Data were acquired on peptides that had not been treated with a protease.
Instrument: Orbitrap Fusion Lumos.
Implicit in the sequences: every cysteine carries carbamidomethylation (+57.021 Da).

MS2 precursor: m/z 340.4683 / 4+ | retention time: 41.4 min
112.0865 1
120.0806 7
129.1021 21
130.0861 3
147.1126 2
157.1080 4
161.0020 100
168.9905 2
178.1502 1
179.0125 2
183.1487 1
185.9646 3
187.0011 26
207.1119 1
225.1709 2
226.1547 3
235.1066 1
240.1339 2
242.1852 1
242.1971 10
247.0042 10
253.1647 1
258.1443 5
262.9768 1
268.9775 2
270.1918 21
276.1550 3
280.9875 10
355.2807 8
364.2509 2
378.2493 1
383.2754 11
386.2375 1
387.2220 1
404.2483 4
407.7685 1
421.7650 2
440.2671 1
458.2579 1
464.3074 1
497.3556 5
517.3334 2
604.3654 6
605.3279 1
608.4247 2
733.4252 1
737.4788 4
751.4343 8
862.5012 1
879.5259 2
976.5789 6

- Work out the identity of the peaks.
  112.0865 (immonium R-NH3), 120.0806 (immonium F), 129.1021 (y1-H2O+), 130.0861 (y1-NH3+), 147.1126 (y1+), 242.1971 (a2+), 253.1647 (b2-NH3+), 258.1443 (y2-H2O+), 270.1918 (b2+), 276.1550 (y2+), 355.2807 (a3+), 378.2493 (b6++), 383.2754 (b3+), 386.2375 (y3-H2O+), 387.2220 (y3-NH3+), 404.2483 (y3+), 421.7650 (b7++), 440.2671 (y7++), 458.2579 (internal-SLKE), 517.3334 (y4+), 604.3654 (y5+), 608.4247 (b5+), 733.4252 (y6-H2O+), 737.4788 (b6-H2O+), 751.4343 (y6+), 862.5012 (y7-NH3+), 879.5259 (y7+), 976.5789 (y8+)

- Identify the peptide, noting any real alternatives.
  RLLPKFSLKEK
Match probability: 0.99

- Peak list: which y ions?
  y1, y2, y3, y4, y5, y6, y7 and y8.

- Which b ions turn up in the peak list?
  b2, b3, b5, b6 and b7.

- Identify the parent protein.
  Condensin-2 complex subunit D3 (NCAPD3, P42695), residues 225 to 235.

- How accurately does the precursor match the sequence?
  Calculated m/z 340.4684 implies an error of -0.3 ppm.